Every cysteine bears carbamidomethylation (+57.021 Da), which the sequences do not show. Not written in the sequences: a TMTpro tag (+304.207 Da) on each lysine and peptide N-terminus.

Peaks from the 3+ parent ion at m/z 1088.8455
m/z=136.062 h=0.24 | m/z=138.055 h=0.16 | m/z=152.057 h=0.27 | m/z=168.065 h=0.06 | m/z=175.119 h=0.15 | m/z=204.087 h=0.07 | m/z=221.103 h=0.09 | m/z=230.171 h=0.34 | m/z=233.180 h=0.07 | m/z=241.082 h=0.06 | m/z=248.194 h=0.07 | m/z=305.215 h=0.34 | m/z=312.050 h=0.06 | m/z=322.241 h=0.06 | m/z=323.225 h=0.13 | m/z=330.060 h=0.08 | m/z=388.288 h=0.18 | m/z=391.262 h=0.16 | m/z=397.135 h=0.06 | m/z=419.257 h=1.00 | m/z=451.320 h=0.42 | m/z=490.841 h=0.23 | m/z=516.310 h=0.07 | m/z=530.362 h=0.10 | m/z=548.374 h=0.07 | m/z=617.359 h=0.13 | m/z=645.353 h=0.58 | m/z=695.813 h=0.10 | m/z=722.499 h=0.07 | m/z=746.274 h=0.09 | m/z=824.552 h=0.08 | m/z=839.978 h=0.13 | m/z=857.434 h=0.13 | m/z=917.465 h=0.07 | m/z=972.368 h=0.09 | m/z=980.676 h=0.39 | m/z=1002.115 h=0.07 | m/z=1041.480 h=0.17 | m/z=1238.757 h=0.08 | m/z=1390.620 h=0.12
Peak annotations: 305.215 cleaved tag | 391.262 a_1 | 419.257 b_1 | 451.320 y_1 | 490.841 y_3++ | 516.310 b_2 | 530.362 internal PK | 617.359 a_3 | 645.353 b_3 | 839.978 y_9++ | 857.434 b_5 | 980.676 y_3 | 1041.480 b_7-H3PO4 | 1238.757 y_5
Best match: NPEPDS[Phospho]DEHT[Phospho]PVEDEEPKK, very high, 99%
Precursor error: +1.6 ppm
Share of listed intensity explained: 57%
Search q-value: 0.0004
Taxon: Mus musculus
Precursor neutral mass: 3263.515 Da
Residues whose order the peaks leave open: P4-D5, S6-T10, P11-D14, P17-K18

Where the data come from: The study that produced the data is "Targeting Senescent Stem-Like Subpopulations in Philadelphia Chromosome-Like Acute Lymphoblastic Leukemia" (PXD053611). Material from Mus musculus was analysed. Conditions of this sample: run type: fraction series; material: leukemia cells from xenograft; health: CRLF2-rearranged Ph-like B-cell acute lymphoblastic leukemia; treatment: ruxolitinib in vivo; extract: TiO2 phosphopeptide enrichment; mixed channels: ruxolitinib 0, 3, 7, 28, 56 days in two xenograft models; fraction: 12. Protease for the digest: trypsin. The peptide ions were fragmented by HCD; the mass spectrometer was Q Exactive HF.